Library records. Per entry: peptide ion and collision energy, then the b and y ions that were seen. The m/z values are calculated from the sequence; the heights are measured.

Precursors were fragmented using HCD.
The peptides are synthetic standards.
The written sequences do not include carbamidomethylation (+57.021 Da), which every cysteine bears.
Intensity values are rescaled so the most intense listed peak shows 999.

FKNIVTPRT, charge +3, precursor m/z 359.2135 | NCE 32
120.066 10 y1
187.113 60 y3^2+
237.637 20 y4^2+
276.171 260 b2
373.219 999 y3
390.214 270 b3
464.782 10 y8^2+
474.267 999 y4
503.298 210 b4
573.336 80 y5
602.366 20 b5

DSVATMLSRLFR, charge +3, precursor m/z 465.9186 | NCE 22
203.066 90 b2
302.135 30 b3
373.172 20 b4
396.248 10 y6^2+
461.768 50 y7^2+
512.292 280 y8^2+
547.811 999 y9^2+
597.345 430 y10^2+
640.861 10 y11^2+

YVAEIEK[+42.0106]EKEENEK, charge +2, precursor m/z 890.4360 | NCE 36
147.113 110 y1
263.139 999 b2
334.176 529 b3
463.219 230 b4
519.241 130 y4
602.788 120 y9^2+
648.284 340 y5
759.370 140 y12^2+
776.378 230 y6
905.421 220 y7
1075.527 320 y8
1204.569 390 y9
1317.653 170 y10

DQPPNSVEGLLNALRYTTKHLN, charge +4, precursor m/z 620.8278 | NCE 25
133.061 90 y1
244.093 190 b2
581.656 10 y15^3+
639.273 20 b6
665.865 40 y11^2+
714.055 60 y19^3+
722.407 30 y12^2+
746.406 999 y20^3+
807.460 40 y14^2+
871.981 60 y15^2+

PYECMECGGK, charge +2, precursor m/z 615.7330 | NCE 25
147.113 50 y1
204.134 30 y2
261.123 440 b2
261.156 60 y3
390.166 240 b3
421.186 130 y4
485.675 10 y8^2+
550.229 130 y5
567.207 110 y9^2+
681.269 160 y6
810.280 40 b6
841.300 440 y7
970.343 999 y8
1133.406 480 y9

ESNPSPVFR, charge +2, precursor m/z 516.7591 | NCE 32
175.119 120 y1
217.082 60 b2
259.658 80 y4^2+
322.187 100 y2
331.125 20 b3
351.700 230 y6^2+
408.722 10 y7^2+
421.256 20 y3
518.309 609 y4
605.341 210 y5
702.393 999 y6
816.436 130 y7
903.468 10 y8

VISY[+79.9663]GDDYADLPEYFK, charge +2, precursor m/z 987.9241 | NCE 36
147.113 150 y1
213.160 260 b2
294.181 250 y2
300.192 70 b3
457.245 330 y3
586.287 50 y4
683.340 999 y5
715.270 10 b6
796.424 280 y6
911.451 130 y7
982.488 120 y8
1145.551 50 y9
1260.578 40 y10
1432.627 50 y12